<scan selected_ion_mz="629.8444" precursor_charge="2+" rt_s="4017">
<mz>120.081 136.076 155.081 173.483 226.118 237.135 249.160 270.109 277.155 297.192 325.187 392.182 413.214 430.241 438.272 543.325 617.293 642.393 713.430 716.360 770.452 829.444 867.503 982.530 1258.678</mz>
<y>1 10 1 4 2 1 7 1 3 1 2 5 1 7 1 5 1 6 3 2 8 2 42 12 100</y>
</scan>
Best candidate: YLDPGAVLPRSA, secure
Elemental formula: C57H91N15O17
Monoisotopic mass: 1257.6717 Da
Matched intensity: 97%
Source protein: Trinucleotide repeat-containing gene 18 protein (TNRC18, O15417)
Organism: Homo sapiens
Order taken from the database: Y1-L2, P9-A12
Fragment assignments: 430.241 y4; 543.325 y5; 642.393 y6; 713.430 y7; 770.452 y8; 867.503 y9; 982.530 y10; 277.155 b2; 392.182 b3; 617.293 b6; 716.360 b7; 829.444 b8; 413.214 y4-NH3; 249.160 a2; 1258.678 p; 155.081 PG internal; 226.118 PGA internal; 270.109 DPG internal; 325.187 PGAV internal; 438.272 PGAVL internal; 136.076 immonium Y

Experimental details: Biological source: Homo sapiens. Experimental condition: run type: fraction series; strain: SK-N-MC expressing HLA-A*02:01; material: cells; health: Ewing sarcoma; treatment: untreated; extract: HLA class I peptides (bb7.2 immunoprecipitation); fraction: 1. Keep in mind that nobody digested this sample with a protease before measuring it. Run on Orbitrap Fusion.